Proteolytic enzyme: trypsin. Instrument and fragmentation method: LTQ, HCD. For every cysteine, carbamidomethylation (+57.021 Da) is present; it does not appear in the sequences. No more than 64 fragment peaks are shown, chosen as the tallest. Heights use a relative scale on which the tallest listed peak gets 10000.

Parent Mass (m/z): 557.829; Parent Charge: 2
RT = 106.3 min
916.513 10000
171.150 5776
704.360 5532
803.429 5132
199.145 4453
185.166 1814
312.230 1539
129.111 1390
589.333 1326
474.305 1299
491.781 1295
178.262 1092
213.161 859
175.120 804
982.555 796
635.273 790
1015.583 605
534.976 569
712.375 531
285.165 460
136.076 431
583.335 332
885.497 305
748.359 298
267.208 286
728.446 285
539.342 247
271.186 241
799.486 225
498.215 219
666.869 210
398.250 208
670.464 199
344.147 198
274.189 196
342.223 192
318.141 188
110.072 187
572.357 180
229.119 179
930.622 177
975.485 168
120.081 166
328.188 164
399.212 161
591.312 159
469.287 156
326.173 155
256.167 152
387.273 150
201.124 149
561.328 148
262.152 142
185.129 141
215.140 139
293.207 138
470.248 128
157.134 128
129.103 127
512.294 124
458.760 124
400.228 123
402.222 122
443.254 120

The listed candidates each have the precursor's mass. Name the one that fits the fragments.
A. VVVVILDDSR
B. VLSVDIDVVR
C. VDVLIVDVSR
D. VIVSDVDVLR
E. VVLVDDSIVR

E
Matched b and y ion counts: 6 for A, 4 for B, 3 for C, 7 for D and 13 for E.

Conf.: 0.99
Matched peaks: 175.120: y1 | 274.189: y2 | 387.273: y3 | 474.305: y4 | 589.333: y5 | 704.360: y6 | 803.429: y7 | 402.222: y7^2 | 916.513: y8 | 458.760: y8^2 | 1015.583: y9 | 199.145: b2 | 312.230: b3 | 171.150: a2 | 185.166: internal VL-CO | 201.124: internal SI | 213.161: internal VL | 328.188: internal LVD